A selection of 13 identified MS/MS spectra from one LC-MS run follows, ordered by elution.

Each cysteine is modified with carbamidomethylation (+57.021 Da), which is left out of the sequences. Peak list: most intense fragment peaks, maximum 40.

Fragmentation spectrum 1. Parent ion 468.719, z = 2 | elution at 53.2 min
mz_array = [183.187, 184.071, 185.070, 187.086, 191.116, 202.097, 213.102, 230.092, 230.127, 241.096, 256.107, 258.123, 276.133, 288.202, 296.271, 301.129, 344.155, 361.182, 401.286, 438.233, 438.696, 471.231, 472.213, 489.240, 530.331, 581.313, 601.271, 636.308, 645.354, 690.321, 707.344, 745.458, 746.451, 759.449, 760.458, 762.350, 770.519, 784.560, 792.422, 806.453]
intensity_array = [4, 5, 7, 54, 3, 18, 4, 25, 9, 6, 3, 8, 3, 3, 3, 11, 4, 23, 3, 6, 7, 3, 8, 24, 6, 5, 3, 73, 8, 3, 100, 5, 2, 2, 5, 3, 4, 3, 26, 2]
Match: [Carbamyl]-WAFQGER
Match probability: 99%
Elemental formula: C42H57N13O12
Backbone bonds with an ion: 4 of 6
Source protein: Mevalonate kinase (MVK, Q03426)
Organism: Homo sapiens
Precursor neutral mass: 935.423 Da
Stretches of unproven order: G5-R7
Matched peaks: a1 = 202.097; b1 = 230.092; int FQ = 276.133; b2 = 301.129; y3-17 = 344.155; y3 = 361.182; y4-18 = 471.231; y4-17 = 472.213; y4 = 489.240; y5 = 636.308; y6-17 = 690.321; y6 = 707.344

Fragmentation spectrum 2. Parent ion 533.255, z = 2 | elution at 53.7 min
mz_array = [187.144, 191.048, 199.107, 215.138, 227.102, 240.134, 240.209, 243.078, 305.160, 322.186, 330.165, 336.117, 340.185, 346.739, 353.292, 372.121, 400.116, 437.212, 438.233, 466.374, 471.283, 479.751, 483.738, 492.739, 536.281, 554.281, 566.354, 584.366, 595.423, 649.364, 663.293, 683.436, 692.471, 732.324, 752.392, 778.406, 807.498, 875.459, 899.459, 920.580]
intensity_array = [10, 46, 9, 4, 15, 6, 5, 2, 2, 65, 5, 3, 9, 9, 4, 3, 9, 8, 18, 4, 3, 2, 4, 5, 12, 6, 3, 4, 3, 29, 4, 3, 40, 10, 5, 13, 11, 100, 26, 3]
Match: [Carbamyl]-M[Oxidation]PELVDFR
Match probability: 99%
Elemental formula: C46H72N12O15S
Backbone bonds with an ion: 6 of 7
Source protein: Long-chain-fatty-acid--CoA ligase 1 (ACSL1, P33121)
Organism: Homo sapiens
Precursor neutral mass: 1064.495 Da
Stretches of unproven order: F7-R8
Matched peaks: b1 = 191.048; int PE-28 = 199.107; int PE = 227.102; y2-17 = 305.160; y2 = 322.186; int PEL = 340.185; y3 = 437.212; y7^2 = 438.233; y4 = 536.281; int PELVD = 554.281; y5 = 649.364; y6 = 778.406; y7 = 875.459

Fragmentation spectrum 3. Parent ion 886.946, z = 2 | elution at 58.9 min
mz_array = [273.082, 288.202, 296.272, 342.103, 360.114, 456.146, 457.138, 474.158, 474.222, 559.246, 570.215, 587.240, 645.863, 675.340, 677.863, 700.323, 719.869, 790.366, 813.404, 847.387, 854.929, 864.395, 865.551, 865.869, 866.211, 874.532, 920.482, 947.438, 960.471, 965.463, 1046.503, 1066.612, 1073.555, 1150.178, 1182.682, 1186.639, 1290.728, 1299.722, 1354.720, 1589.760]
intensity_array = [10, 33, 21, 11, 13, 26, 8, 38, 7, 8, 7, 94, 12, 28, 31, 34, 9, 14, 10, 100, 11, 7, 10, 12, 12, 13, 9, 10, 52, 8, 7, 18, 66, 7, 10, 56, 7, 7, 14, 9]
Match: [Carbamyl]-DNSNIILLGDSQGDLR
Match probability: 90%
Elemental formula: C72H121N23O29
Backbone bonds with an ion: 10 of 15
Source protein: Cytosolic 5'-nucleotidase 3A (NT5C3A, Q9H0P0)
Organism: Homo sapiens
Precursor neutral mass: 1771.877 Da
Stretches of unproven order: D1-N2, S11-D14, L15-R16
Matched peaks: b2 = 273.082; y2 = 288.202; b3-18 = 342.103; b3 = 360.114; b4-18 = 456.146; b4 = 474.158; a5 = 559.246; b5-17 = 570.215; b5 = 587.240; y6 = 675.340; b6 = 700.323; y7 = 790.366; b7 = 813.404; y8 = 847.387; y9 = 960.471; y10 = 1073.555; y11 = 1186.639; y12 = 1299.722

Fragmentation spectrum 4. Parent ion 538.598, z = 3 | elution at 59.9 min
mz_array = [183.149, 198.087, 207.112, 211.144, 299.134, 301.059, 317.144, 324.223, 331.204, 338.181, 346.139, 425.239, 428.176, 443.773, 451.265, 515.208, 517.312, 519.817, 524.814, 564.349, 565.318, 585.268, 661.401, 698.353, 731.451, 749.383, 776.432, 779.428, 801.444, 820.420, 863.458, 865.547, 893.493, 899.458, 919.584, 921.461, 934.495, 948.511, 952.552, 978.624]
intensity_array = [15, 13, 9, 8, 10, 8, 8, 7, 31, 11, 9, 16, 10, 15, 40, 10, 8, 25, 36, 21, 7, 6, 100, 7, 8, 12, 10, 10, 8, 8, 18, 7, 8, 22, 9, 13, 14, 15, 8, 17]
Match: [Carbamyl]-TATESFASDPILYR
Match probability: 99%
Elemental formula: C71H108N18O25
Backbone bonds with an ion: 8 of 13
Source protein: Pyruvate kinase PKM (PKM, P14618)
Organism: Homo sapiens
Precursor neutral mass: 1612.772 Da
Stretches of unproven order: T1-T3, E4-F6, Y13-R14
Matched peaks: int PI-28 = 183.149; b2-18 = 198.087; int PI = 211.144; b3-18 = 299.134; b3 = 317.144; y5^2 = 331.204; y2 = 338.181; b4-18 = 428.176; y3 = 451.265; b5-18 = 515.208; y4 = 564.349; y5 = 661.401; y6 = 776.432; y7 = 863.458; y8 = 934.495

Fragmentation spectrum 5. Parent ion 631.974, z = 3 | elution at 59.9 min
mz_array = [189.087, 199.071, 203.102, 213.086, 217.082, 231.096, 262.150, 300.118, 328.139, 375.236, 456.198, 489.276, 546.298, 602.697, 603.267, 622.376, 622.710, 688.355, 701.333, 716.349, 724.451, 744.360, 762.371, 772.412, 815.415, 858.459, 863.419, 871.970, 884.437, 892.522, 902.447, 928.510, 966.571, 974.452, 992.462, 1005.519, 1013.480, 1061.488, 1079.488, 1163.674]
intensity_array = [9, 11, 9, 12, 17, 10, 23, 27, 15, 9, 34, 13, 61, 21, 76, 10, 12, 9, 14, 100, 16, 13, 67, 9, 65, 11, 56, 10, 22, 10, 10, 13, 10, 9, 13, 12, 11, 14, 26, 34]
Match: [Carbamyl]-FHQFLVSETESGNISR
Match probability: 99%
Elemental formula: C82H124N24O28
Backbone bonds with an ion: 12 of 15
Source protein: RNA cytosine C(5)-methyltransferase NSUN2 (NSUN2, Q08J23)
Organism: Homo sapiens
Precursor neutral mass: 1892.900 Da
Stretches of unproven order: F1-H2, E10-S11, S15-R16
Matched peaks: int SE-28 = 189.087; int SE-18 = 199.071; int ET-28 = 203.102; int ET-18 = 213.086; int SE = 217.082; int ET = 231.096; y2 = 262.150; b2 = 328.139; y3 = 375.236; b3 = 456.198; y4 = 489.276; y5 = 546.298; b4 = 603.267; a5 = 688.355; b5 = 716.349; y7-18 = 744.360; y7 = 762.371; b6 = 815.415; y8 = 863.419; b7-18 = 884.437; b7 = 902.447; y9-18 = 974.452; y9 = 992.462; b8-18 = 1013.480; y10-18 = 1061.488; y10 = 1079.488

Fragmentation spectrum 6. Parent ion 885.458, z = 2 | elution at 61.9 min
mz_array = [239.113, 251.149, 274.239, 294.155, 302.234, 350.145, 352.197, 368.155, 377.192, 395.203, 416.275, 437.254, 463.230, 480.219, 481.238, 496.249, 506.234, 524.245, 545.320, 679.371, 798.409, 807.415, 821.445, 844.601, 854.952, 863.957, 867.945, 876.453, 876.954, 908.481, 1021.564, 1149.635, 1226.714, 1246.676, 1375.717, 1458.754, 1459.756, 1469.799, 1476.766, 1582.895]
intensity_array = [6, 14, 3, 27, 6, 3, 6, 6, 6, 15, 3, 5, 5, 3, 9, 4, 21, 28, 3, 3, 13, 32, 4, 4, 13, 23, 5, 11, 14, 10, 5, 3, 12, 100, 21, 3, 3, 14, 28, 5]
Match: [Carbamyl]-IHTEPQLSAALEYVR
Match probability: 99%
Elemental formula: C78H124N22O25
Backbone bonds with an ion: 10 of 14
Source protein: Glutamine--tRNA ligase (QARS1, P47897)
Organism: Homo sapiens
Precursor neutral mass: 1768.901 Da
Stretches of unproven order: P5-Q6, L11-E12, Y13-V14
Matched peaks: int HT = 239.113; b2 = 294.155; int HTE-18 = 350.145; int HTE = 368.155; b3-18 = 377.192; b3 = 395.203; y3 = 437.254; a4 = 496.249; b4-18 = 506.234; b4 = 524.245; y5 = 679.371; b14^2 = 798.409; y14^2 = 807.415; y7 = 821.445; precursor-18^2 = 876.453; precursor-17^2 = 876.954; y8 = 908.481; y9 = 1021.564; y11 = 1246.676; y12 = 1375.717; y13-18 = 1458.754; y13-18+i = 1459.756; y13 = 1476.766

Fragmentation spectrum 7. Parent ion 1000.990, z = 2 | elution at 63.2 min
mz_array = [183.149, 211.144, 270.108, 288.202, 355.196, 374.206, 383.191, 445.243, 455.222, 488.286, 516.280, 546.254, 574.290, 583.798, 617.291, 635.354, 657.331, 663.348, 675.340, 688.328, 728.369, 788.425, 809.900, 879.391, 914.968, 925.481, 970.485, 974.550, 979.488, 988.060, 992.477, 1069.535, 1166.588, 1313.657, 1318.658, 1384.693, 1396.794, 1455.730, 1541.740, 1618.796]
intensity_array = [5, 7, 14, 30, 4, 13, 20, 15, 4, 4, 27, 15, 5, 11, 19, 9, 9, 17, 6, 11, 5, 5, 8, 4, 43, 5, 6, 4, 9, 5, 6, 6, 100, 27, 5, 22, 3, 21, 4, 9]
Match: [Carbamyl]-EPLYAAFPGSHLTNGDLR
Match probability: 99%
Elemental formula: C89H133N25O28
Backbone bonds with an ion: 14 of 17
Source protein: SRC kinase signaling inhibitor 1 (SRCIN1, Q9C0H9)
Organism: Homo sapiens
Precursor neutral mass: 1999.965 Da
Stretches of unproven order: G9-S10, G15-D16, L17-R18
Matched peaks: int PL-28 = 183.149; int PL = 211.144; b2 = 270.108; y2 = 288.202; a3 = 355.196; int PLY = 374.206; b3 = 383.191; int PLYA = 445.243; int PLYAA = 516.280; b4 = 546.254; y5 = 574.290; y11^2 = 583.798; b5 = 617.291; y12^2 = 657.331; int PLYAAF = 663.348; y6 = 675.340; b6 = 688.328; y14^2 = 728.369; y7 = 788.425; y15^2 = 809.900; y17^2 = 914.968; y8 = 925.481; precursor-17^2 = 992.477; y10 = 1069.535; y11 = 1166.588; y12 = 1313.657; y13 = 1384.693; y14 = 1455.730; b14 = 1541.740; y15 = 1618.796

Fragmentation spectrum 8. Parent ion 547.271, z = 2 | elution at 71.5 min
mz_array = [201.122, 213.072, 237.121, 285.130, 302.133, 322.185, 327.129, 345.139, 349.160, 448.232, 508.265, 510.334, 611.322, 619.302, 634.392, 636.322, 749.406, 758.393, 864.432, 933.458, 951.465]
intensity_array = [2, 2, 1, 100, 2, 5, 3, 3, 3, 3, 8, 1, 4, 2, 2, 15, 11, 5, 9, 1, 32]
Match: [Carbamyl]-VSDIQWFR
Match probability: 99%
Elemental formula: C50H72N14O14
Backbone bonds with an ion: 6 of 7
Source protein: Phosphomevalonate kinase (PMVK, Q15126)
Organism: Homo sapiens
Precursor neutral mass: 1092.527 Da
Stretches of unproven order: F7-R8
Matched peaks: y2 = 322.185; b3-18 = 327.129; b3 = 345.139; y3 = 508.265; y4-17 = 619.302; y4 = 636.322; y5 = 749.406; y6 = 864.432; y7-18 = 933.458; y7 = 951.465

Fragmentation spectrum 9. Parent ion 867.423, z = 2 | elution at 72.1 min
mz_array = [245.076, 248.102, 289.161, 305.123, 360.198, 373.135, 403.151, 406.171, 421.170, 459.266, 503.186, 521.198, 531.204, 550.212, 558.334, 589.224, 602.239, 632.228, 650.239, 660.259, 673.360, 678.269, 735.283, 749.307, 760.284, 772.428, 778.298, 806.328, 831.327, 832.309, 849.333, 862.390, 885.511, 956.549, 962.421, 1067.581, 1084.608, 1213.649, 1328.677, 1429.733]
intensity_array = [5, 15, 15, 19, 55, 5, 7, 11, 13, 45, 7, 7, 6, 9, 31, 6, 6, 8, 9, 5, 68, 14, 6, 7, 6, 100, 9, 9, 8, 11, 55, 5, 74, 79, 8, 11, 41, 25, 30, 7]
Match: [Carbamyl]-GFGTDEQAIVDVVANR
Match probability: 99%
Elemental formula: C73H116N22O27
Backbone bonds with an ion: 13 of 15
Source protein: Annexin A7 (ANXA7, P20073)
Organism: Homo sapiens
Precursor neutral mass: 1732.831 Da
Stretches of unproven order: G1-F2, N15-R16
Matched peaks: int DE = 245.076; b2 = 248.102; y2 = 289.161; b3 = 305.123; y3 = 360.198; int DEQ = 373.135; b4 = 406.171; int FGTD = 421.170; y4 = 459.266; b5-18 = 503.186; b5 = 521.198; y5 = 558.334; b6-18 = 632.228; b6 = 650.239; y6 = 673.360; b7-18 = 760.284; y7 = 772.428; b7 = 778.298; b8-18 = 831.327; b8-17 = 832.309; b8 = 849.333; y8 = 885.511; y9 = 956.549; b9 = 962.421; y10-17 = 1067.581; y10 = 1084.608; y11 = 1213.649; y12 = 1328.677; y13 = 1429.733

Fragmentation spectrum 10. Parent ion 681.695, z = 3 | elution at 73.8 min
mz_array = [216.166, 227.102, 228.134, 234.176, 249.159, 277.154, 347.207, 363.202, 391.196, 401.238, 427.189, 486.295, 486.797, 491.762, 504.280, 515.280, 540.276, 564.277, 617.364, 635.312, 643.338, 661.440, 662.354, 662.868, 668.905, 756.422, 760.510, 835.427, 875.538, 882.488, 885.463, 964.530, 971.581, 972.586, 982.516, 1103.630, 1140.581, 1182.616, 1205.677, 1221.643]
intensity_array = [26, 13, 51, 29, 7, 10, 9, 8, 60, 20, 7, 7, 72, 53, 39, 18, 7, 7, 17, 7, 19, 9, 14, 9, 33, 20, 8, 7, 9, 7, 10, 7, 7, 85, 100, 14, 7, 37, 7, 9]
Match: [Carbamyl]-ALYLIATNGTPELQNPER
Match probability: 90%
Elemental formula: C89H143N25O30
Backbone bonds with an ion: 4 of 17
Source protein: Serine/threonine-protein kinase PAK 3 (PAK3, O75914)
Organism: Homo sapiens
Precursor neutral mass: 2042.063 Da
Stretches of unproven order: A1-L2, A6-R18
Matched peaks: b2 = 228.134; a3 = 363.202; b3 = 391.196; b4 = 504.280; b5 = 617.364

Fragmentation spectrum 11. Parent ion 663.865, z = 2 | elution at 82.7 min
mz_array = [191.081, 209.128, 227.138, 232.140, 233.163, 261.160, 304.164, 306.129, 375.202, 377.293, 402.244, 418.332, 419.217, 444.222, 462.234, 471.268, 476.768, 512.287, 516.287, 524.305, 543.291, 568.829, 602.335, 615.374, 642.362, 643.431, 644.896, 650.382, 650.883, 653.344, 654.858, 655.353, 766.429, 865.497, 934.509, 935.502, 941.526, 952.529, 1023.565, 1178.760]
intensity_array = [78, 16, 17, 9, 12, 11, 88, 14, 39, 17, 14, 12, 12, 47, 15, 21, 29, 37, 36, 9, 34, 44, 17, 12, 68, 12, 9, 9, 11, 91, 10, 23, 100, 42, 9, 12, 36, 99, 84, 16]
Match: [Carbamyl]-FLASVLHNGLGR
Match probability: 99%
Elemental formula: C59H95N19O16
Backbone bonds with an ion: 9 of 11
Source protein: Large ribosomal subunit protein mL43 (MRPL43, Q8N983)
Organism: Homo sapiens
Precursor neutral mass: 1325.715 Da
Stretches of unproven order: G9-L10, G11-R12
Matched peaks: b1 = 191.081; y2 = 232.140; b2 = 304.164; b3 = 375.202; y4 = 402.244; b4-18 = 444.222; b4 = 462.234; y9^2 = 476.768; y10^2 = 512.287; y5 = 516.287; b5-18 = 543.291; y11^2 = 568.829; y6 = 653.344; precursor-18^2 = 654.858; precursor-17^2 = 655.353; y7 = 766.429; y8 = 865.497; y9-17 = 935.502; y9 = 952.529; y10 = 1023.565

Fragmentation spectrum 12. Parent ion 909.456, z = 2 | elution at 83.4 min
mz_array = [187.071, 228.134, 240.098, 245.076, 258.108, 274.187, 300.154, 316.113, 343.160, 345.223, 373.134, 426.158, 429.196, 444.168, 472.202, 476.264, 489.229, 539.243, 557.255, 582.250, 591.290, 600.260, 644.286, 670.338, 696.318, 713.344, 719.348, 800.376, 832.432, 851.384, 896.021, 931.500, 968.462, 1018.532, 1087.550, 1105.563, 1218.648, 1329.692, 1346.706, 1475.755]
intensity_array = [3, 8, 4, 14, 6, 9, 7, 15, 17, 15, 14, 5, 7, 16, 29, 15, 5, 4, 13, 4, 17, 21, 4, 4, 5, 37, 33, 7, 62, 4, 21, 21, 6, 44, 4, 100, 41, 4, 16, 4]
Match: [Carbamyl]-LADEQLSSVIQDMAVR
Match probability: 99%
Elemental formula: C75H128N22O28S
Backbone bonds with an ion: 13 of 15
Source protein: sn-1-specific diacylglycerol lipase ABHD11 (ABHD11, Q8NFV4)
Organism: Homo sapiens
Precursor neutral mass: 1816.897 Da
Stretches of unproven order: L1-A2, V15-R16
Matched peaks: int AD = 187.071; b2 = 228.134; int EQ-18 = 240.098; int DE = 245.076; int EQ = 258.108; y2 = 274.187; int ADE = 316.113; b3 = 343.160; y3 = 345.223; int DEQ = 373.134; int ADEQ = 444.168; b4 = 472.202; y4 = 476.264; b5-18 = 582.250; y5 = 591.290; b5 = 600.260; b6-17 = 696.318; b6 = 713.344; y6 = 719.348; b7 = 800.376; y7 = 832.432; y8 = 931.500; b9-18 = 968.462; y9 = 1018.532; y10-18 = 1087.550; y10 = 1105.563; y11 = 1218.648; y12 = 1346.706; y13 = 1475.755

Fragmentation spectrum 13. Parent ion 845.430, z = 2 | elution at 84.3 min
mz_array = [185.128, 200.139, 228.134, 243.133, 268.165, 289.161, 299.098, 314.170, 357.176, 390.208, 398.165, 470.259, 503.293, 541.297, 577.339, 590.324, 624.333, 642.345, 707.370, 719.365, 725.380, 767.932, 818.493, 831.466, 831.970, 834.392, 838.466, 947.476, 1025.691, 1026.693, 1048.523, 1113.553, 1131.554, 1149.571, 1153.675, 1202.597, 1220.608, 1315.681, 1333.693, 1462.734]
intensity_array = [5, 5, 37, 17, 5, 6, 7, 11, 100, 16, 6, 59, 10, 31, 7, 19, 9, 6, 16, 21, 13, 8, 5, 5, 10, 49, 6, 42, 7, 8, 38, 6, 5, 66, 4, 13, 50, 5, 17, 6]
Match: [Carbamyl]-AIELATTLDESLTNR
Match probability: 99%
Elemental formula: C70H120N20O28
Backbone bonds with an ion: 12 of 14
Source protein: N-alpha-acetyltransferase 15, NatA auxiliary subunit (NAA15, Q9BXJ9)
Organism: Homo sapiens
Precursor neutral mass: 1688.845 Da
Stretches of unproven order: A1-I2, N14-R15
Matched peaks: int LA = 185.128; a2 = 200.139; b2 = 228.134; int IE = 243.133; y2 = 289.161; int ELA = 314.170; b3 = 357.176; y3 = 390.208; b4 = 470.259; y4 = 503.293; b5 = 541.297; y5 = 590.324; b6-18 = 624.333; b6 = 642.345; y6 = 719.365; b7-18 = 725.380; y7 = 834.392; b8-18 = 838.466; y8 = 947.476; y9 = 1048.523; y10-18 = 1131.554; y10 = 1149.571; y11-18 = 1202.597; y11 = 1220.608; y12-18 = 1315.681; y12 = 1333.693; y13 = 1462.734

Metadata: Sample: Homo sapiens. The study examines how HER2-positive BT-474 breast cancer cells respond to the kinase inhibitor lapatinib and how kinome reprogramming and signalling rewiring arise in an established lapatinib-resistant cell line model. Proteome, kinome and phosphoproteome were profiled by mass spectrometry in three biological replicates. Recorded for this sample: strain: BT-474; material: cultured breast cancer cells; extract: full proteome, hydrophilic strong anion exchange fractionation; fraction: 12. Digestion protease: trypsin. Spectra were acquired by HCD fragmentation.